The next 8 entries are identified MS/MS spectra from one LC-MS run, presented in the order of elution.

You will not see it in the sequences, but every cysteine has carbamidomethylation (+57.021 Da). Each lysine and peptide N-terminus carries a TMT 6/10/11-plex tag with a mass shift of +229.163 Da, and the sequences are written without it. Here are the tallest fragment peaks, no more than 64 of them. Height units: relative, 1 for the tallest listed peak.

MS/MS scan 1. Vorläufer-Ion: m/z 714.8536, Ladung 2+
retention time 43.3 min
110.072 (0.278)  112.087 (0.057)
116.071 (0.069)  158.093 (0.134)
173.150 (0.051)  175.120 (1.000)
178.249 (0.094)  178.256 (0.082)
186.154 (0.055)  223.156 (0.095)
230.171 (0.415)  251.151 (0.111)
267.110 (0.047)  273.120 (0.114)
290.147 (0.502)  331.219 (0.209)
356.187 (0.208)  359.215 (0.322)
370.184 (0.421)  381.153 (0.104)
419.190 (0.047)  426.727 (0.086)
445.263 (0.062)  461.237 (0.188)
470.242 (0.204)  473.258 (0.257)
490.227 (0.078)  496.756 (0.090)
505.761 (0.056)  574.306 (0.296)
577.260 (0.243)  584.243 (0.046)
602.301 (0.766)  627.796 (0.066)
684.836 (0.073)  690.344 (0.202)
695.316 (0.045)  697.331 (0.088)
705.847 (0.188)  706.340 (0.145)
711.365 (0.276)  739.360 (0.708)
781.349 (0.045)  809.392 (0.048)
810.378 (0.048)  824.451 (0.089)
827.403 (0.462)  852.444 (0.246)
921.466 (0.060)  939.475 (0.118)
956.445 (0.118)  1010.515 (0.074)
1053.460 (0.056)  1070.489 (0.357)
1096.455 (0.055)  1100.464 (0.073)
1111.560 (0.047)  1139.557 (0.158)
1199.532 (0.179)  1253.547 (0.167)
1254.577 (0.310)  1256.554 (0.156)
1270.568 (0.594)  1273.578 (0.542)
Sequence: ENEHLSAEDR - firm, 99%
Theoretical neutral mass: 1427.6844 Da; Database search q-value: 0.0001; Protein match: Methyl-accepting chemotaxis sensory transducer (Dhaf_4430, B8FVN3); Taxon: Desulfitobacterium hafniense; Neutral mass: 1427.693 Da
Explained peaks:
  175.120 y1
  290.147 y2
  419.190 y3
  490.227 y4
  577.260 y5
  690.344 y6
  827.403 y7
  956.445 y8
  1070.489 y9
  359.215 b1
  473.258 b2
  602.301 b3
  739.360 b4
  852.444 b5
  426.727 b5 2+
  939.475 b6
  470.242 b6 2+
  1010.515 b7
  505.761 b7 2+
  1139.557 b8
  1254.577 b9
  627.796 b9 2+
  158.093 y1-NH3
  273.120 y2-NH3
  809.392 y7-H2O
  810.378 y7-NH3
  1053.460 y9-NH3
  921.466 b6-H2O
  461.237 b6-H2O 2+
  496.756 b7-H2O 2+
  331.219 a1
  445.263 a2
  574.306 a3
  711.365 a4
  824.451 a5
  1111.560 a8
  705.847 prec-H2O 2+
  706.340 prec-NH3 2+
  223.156 int. HL-CO
  251.151 int. HL
  267.110 int. EH
  381.153 int. NEH
  110.072 H immonium
  112.087 R-NH3 immonium
  230.171 intact tag

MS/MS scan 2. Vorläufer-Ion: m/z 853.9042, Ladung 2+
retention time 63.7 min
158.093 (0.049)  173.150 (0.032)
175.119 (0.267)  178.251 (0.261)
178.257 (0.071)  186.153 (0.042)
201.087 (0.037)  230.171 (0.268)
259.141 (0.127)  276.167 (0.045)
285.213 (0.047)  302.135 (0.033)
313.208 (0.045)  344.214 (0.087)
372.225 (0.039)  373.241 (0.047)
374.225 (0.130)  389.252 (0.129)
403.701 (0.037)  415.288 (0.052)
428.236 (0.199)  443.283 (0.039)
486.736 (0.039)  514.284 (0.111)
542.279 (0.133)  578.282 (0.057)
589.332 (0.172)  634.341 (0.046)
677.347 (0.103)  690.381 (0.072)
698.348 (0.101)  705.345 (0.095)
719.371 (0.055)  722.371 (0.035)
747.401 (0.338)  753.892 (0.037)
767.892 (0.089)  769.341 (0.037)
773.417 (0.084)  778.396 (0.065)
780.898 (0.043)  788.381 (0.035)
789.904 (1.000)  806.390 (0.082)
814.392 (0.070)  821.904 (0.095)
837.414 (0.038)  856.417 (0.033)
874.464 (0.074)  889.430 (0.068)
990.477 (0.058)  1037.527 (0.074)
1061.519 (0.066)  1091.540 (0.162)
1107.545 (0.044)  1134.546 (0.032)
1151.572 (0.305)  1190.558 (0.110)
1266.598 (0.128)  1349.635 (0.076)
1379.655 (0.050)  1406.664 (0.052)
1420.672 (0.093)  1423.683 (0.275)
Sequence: M[Oxidation]DNYTM[Oxidation]TAELTR - firm, 99%
Theoretical neutral mass: 1705.7854 Da; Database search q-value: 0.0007; Protein match: Binding-protein-dependent transport systems inner membrane component (Dhaf_1273, B8G212); Taxon: Desulfitobacterium hafniense; Neutral mass: 1705.794 Da
Explained peaks:
  175.119 y1
  276.167 y2
  389.252 y3
  589.332 y5
  690.381 y6
  837.414 y7
  769.341 b4
  158.093 y1-NH3
  259.141 y2-NH3
  372.225 y3-NH3
  773.417 y7-CH4SO
  874.464 y8-CH4SO
  1037.527 y9-CH4SO
  1151.572 y10-CH4SO
  1266.598 y11-CH4SO
  428.236 b2-CH4SO
  542.279 b3-CH4SO
  705.345 b4-CH4SO
  806.390 b5-CH4SO
  578.282 a3
  821.904 prec-CH4SO 2+
  230.171 intact tag

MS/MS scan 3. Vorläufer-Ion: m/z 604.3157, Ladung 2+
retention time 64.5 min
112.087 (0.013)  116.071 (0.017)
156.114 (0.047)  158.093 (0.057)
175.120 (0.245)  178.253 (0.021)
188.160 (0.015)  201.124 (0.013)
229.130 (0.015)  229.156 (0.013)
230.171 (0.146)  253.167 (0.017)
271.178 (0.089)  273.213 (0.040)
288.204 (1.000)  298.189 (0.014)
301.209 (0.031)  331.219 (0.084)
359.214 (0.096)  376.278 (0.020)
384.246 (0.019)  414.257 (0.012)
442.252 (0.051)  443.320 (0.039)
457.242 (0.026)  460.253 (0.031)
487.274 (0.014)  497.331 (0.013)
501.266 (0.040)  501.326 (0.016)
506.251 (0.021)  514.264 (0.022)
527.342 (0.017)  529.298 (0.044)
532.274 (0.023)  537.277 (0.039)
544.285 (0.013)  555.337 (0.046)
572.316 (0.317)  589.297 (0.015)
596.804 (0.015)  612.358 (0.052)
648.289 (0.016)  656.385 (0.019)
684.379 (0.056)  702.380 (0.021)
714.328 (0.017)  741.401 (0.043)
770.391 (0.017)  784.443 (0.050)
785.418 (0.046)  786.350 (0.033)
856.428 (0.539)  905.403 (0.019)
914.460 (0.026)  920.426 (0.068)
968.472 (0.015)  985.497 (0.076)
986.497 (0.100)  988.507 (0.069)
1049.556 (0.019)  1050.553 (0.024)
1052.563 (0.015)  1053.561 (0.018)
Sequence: EM[Oxidation]LEGDLR - firm, 99%
Theoretical neutral mass: 1206.6117 Da; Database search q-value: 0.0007; Protein match: Phosphopentomutase (deoB, B8FPN5); Taxon: Desulfitobacterium hafniense; Neutral mass: 1206.617 Da
Explained peaks:
  175.120 y1
  288.204 y2
  460.253 y4
  589.297 y5
  702.380 y6
  359.214 b1
  506.251 b2
  920.426 b6
  158.093 y1-NH3
  271.178 y2-NH3
  785.418 y7-CH4SO
  442.252 b2-CH4SO
  555.337 b3-CH4SO
  684.379 b4-CH4SO
  741.401 b5-CH4SO
  856.428 b6-CH4SO
  331.219 a1
  572.316 prec-CH4SO 2+
  112.087 R-NH3 immonium
  230.171 intact tag

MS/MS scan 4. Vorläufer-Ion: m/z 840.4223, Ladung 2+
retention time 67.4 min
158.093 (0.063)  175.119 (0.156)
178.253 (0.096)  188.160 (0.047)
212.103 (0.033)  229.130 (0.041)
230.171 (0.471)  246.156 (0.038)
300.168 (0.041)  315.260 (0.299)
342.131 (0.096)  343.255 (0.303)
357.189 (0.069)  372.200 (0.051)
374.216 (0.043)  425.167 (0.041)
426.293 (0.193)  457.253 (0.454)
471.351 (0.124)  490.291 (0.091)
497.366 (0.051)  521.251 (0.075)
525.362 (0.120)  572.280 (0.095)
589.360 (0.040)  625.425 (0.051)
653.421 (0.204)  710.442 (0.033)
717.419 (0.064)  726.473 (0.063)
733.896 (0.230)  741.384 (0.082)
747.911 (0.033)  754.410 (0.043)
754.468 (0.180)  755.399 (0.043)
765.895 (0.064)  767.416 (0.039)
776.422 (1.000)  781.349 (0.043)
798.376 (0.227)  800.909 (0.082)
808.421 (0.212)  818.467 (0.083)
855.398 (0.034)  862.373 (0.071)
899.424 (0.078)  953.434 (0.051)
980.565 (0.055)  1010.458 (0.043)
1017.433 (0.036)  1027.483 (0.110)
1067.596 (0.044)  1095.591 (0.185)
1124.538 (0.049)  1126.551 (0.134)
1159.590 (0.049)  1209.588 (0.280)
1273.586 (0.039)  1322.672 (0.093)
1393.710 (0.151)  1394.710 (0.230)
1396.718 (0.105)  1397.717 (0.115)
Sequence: LM[Oxidation]VQTPEDM[Oxidation]QAR - firm, 99%
Theoretical neutral mass: 1678.8221 Da; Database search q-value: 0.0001; Protein match: FAD-dependent pyridine nucleotide-disulphide oxidoreductase (Dhaf_1505, B8FP32); Taxon: Desulfitobacterium hafniense; Neutral mass: 1678.830 Da
Explained peaks:
  175.119 y1
  246.156 y2
  374.216 y3
  521.251 y4
  862.373 y7
  343.255 b1
  490.291 b2
  589.360 b3
  717.419 b4
  818.467 b5
  1159.590 b8
  158.093 y1-NH3
  229.130 y2-NH3
  357.189 y3-NH3
  457.253 y4-CH4SO
  572.280 y5-CH4SO
  798.376 y7-CH4SO
  899.424 y8-CH4SO
  1027.483 y9-CH4SO
  1126.551 y10-CH4SO
  1273.586 y11-CH4SO
  426.293 b2-CH4SO
  525.362 b3-CH4SO
  653.421 b4-CH4SO
  754.468 b5-CH4SO
  980.565 b7-CH4SO
  1095.591 b8-CH4SO
  315.260 a1
  808.421 prec-CH4SO 2+
  230.171 intact tag

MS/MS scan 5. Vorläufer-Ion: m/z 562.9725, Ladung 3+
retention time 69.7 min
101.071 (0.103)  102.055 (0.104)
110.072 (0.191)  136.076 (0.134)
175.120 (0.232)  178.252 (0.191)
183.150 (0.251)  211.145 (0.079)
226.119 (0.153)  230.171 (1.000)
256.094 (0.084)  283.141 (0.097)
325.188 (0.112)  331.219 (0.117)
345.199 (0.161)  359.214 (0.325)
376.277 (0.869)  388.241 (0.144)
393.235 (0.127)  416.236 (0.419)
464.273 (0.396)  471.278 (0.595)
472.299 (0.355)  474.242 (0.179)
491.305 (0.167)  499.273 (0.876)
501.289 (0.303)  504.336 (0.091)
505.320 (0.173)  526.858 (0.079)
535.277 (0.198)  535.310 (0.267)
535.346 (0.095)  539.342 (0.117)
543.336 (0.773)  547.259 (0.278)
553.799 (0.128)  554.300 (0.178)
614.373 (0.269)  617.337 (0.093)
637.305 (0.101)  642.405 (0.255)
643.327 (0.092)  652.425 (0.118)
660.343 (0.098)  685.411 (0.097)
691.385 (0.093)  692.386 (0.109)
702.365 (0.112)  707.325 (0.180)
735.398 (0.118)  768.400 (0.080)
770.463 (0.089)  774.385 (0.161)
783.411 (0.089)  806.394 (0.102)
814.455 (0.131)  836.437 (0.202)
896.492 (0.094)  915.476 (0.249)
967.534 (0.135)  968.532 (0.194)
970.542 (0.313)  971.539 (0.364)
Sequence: SDDINVGQQVQVR - good, 90%
Theoretical neutral mass: 1685.8900 Da; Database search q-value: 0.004; Protein match: Exodeoxyribonuclease 7 large subunit (xseA, Q24V00); Taxon: Desulfitobacterium hafniense; Neutral mass: 1685.896 Da
Explained peaks:
  175.120 y1
  814.455 y7
  547.259 b3
  660.343 b4
  774.385 b5
  896.492 y8-NH3
  101.071 Q immonium
  230.171 intact tag

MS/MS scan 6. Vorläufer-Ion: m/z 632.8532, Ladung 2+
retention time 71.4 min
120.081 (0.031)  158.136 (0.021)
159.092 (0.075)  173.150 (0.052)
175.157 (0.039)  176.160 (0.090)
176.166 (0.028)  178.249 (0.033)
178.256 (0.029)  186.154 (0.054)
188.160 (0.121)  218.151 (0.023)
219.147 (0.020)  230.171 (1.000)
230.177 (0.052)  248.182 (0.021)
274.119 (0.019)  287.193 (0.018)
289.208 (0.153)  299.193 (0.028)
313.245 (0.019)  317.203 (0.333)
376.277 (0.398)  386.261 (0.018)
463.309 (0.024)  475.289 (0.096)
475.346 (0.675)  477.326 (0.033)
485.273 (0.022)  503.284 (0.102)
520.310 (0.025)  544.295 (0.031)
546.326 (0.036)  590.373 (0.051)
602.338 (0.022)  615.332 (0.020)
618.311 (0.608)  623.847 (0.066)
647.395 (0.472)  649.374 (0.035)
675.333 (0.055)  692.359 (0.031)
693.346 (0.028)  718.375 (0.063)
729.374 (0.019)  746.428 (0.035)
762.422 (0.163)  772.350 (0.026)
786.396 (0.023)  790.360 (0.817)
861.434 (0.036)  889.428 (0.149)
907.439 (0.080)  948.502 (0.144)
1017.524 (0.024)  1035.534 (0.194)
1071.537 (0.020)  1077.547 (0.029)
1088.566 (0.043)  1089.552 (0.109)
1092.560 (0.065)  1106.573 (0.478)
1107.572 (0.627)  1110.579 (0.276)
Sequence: SWDGDVK - firm, 99%
Theoretical neutral mass: 1263.6865 Da; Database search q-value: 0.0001; Protein match: D-alanine--D-alanyl carrier protein ligase (dltA, B8FZF0); Taxon: Desulfitobacterium hafniense; Neutral mass: 1263.692 Da
Explained peaks:
  376.277 y1
  475.346 y2
  590.373 y3
  647.395 y4
  762.422 y5
  948.502 y6
  317.203 b1
  503.284 b2
  618.311 b3
  675.333 b4
  790.360 b5
  889.428 b6
  485.273 b2-H2O
  772.350 b5-H2O
  289.208 a1
  475.289 a2
  861.434 a6
  623.847 prec-H2O 2+
  159.092 W immonium
  230.171 intact tag

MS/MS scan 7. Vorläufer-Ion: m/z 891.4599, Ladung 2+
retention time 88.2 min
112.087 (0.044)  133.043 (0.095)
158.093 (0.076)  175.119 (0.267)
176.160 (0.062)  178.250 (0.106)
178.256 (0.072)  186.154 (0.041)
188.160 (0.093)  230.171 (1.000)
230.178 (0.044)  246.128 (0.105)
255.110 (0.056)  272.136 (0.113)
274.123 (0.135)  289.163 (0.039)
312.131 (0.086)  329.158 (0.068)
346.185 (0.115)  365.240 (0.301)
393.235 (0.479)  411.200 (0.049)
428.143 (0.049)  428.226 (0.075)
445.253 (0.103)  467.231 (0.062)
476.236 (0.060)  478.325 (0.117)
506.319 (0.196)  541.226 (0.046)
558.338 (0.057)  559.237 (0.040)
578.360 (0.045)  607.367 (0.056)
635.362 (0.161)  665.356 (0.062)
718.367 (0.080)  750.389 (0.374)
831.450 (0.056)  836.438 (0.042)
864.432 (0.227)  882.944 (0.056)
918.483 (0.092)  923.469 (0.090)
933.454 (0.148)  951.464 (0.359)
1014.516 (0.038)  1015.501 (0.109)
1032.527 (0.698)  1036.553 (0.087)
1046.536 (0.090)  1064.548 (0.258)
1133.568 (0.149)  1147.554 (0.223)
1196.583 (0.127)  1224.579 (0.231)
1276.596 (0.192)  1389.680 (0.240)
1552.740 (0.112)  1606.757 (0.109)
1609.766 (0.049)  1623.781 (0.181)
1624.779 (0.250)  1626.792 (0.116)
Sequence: YLEDNSLCIVGNR - firm, 99%
Theoretical neutral mass: 1780.8981 Da; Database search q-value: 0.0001; Protein match: Putative signal transduction protein with CBS and DRTGG domains (Dhaf_2409, B8FTK3); Taxon: Desulfitobacterium hafniense; Neutral mass: 1780.905 Da
Explained peaks:
  175.119 y1
  289.163 y2
  346.185 y3
  445.253 y4
  558.338 y5
  718.367 y6
  831.450 y7
  918.483 y8
  1032.527 y9
  1147.554 y10
  1276.596 y11
  1389.680 y12
  393.235 b1
  506.319 b2
  635.362 b3
  750.389 b4
  864.432 b5
  951.464 b6
  1064.548 b7
  1224.579 b8
  158.093 y1-NH3
  272.136 y2-NH3
  329.158 y3-NH3
  428.226 y4-NH3
  1014.516 y9-H2O
  1015.501 y9-NH3
  933.454 b6-H2O
  1046.536 b7-H2O
  365.240 a1
  478.325 a2
  607.367 a3
  836.438 a5
  923.469 a6
  1036.553 a7
  1196.583 a8
  882.944 prec-NH3 2+
  246.128 int. LC-CO
  274.123 int. LC
  112.087 R-NH3 immonium
  133.043 C(cam) immonium
  230.171 intact tag

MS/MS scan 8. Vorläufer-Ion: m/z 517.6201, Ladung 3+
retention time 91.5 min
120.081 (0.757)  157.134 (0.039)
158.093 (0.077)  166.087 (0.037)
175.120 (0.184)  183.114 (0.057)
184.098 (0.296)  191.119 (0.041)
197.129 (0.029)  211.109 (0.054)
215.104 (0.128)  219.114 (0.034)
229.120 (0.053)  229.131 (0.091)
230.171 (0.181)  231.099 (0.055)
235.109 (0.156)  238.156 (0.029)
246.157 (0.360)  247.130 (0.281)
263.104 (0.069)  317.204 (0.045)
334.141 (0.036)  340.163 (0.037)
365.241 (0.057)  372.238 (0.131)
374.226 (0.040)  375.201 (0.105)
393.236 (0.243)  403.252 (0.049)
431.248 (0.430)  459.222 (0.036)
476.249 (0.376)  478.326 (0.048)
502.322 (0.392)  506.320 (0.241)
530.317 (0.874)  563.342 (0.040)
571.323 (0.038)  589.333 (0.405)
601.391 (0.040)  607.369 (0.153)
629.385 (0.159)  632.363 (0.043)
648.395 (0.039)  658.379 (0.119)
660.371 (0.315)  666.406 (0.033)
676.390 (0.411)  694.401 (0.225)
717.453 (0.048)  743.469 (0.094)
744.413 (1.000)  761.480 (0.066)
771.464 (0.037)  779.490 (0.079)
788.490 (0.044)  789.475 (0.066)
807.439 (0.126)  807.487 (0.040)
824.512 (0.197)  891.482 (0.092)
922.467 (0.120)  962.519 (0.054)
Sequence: SGGVVDFALTEAR - firm, 99%
Theoretical neutral mass: 1549.8303 Da; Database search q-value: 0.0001; Protein match: Polyprenyl synthetase (Dhaf_3364, B8G2N2); Taxon: Desulfitobacterium hafniense; Neutral mass: 1549.838 Da
Explained peaks:
  175.120 y1
  246.157 y2
  375.201 y3
  476.249 y4
  589.333 y5
  660.371 y6
  807.439 y7
  922.467 y8
  317.204 b1
  374.226 b2
  431.248 b3
  530.317 b4
  629.385 b5
  744.413 b6
  891.482 b7
  962.519 b8
  158.093 y1-NH3
  229.131 y2-NH3
  459.222 y4-NH3
  571.323 y5-H2O
  403.252 a3
  502.322 a4
  601.391 a5
  191.119 int. FA-CO
  215.104 int. VD
  219.114 int. FA
  231.099 int. TE
  235.109 int. DF-CO
  263.104 int. DF
  334.141 int. DFA
  120.081 F immonium
  230.171 intact tag

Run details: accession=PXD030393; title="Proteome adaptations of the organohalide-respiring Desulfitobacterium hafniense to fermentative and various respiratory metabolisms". Sampled organism(s): Desulfitobacterium hafniense DCB-2. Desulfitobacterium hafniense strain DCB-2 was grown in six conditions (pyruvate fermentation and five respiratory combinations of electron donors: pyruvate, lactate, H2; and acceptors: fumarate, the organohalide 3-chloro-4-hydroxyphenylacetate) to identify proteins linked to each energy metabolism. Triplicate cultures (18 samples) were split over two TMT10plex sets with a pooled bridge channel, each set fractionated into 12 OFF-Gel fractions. The sample: strain: DCB-2; material: cells; extract: OFF-Gel peptide fraction; fraction: 01. Digestion: trypsin. Note that the data were acquired on Orbitrap Fusion Lumos with HCD fragmentation.